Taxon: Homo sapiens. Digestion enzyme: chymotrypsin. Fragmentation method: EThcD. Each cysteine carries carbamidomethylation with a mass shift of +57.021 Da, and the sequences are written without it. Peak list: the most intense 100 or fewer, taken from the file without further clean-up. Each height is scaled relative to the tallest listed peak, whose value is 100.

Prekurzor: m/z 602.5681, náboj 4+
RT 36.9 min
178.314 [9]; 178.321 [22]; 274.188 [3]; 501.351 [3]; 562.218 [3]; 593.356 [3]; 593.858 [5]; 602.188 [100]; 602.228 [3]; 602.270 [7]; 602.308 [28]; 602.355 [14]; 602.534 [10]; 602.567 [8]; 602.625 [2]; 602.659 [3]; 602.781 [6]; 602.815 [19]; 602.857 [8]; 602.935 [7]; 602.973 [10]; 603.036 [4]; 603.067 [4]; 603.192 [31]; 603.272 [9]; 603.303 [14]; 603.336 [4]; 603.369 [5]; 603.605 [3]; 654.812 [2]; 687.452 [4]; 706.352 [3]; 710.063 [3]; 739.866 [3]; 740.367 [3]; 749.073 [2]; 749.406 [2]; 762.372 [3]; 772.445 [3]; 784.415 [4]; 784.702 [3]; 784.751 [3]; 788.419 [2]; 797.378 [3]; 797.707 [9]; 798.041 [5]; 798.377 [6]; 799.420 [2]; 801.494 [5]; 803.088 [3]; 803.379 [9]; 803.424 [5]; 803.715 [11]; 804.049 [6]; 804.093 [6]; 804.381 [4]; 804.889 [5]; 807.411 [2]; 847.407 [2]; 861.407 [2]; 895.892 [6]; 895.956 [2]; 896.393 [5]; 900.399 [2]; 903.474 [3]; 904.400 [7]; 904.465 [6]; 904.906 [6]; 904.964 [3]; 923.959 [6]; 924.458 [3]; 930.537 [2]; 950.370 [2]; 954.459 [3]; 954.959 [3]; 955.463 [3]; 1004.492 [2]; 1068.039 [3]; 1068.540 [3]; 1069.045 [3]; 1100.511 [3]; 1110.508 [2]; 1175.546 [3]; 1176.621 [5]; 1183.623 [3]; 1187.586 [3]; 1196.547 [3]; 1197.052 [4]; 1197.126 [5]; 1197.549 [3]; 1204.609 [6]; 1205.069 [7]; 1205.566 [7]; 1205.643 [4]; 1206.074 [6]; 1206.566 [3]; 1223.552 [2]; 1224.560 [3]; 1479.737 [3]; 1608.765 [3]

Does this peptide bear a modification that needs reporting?
Yes. Modification entry: oxidation on M11.

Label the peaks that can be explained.
z6 (706.352), z10 (1223.552), z12^2 +RV (739.866), z14^2 +NE (861.407), z16^2 +SV (954.459), z18^2 +KV (1068.039), c2 +KQ (274.188), c4 +KV (501.351), c6 +SV (687.452), c8 +NE (930.537), c10^2 +RV (593.356), c18^3 (710.063), z10+H (1224.560), z12+H (1479.737), prec^4 (602.567), prec^3 (803.088), z12^2 iso1 (740.367), prec^3 iso1 (803.424), z16^2 iso1 (954.959), z16^2 iso2 (955.463), z18^2 iso1 (1068.540), z18^2 iso2 (1069.045)

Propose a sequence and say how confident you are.
  KQKVSVNERVM[Oxidation]PICLPSKDY: firm

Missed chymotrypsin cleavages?
Zero missed sites.

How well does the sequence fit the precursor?
Compared with the calculated m/z (602.5673), the error amounts to +1.4 ppm.

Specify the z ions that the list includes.
z6, z10, z12, z14, z16 and z18.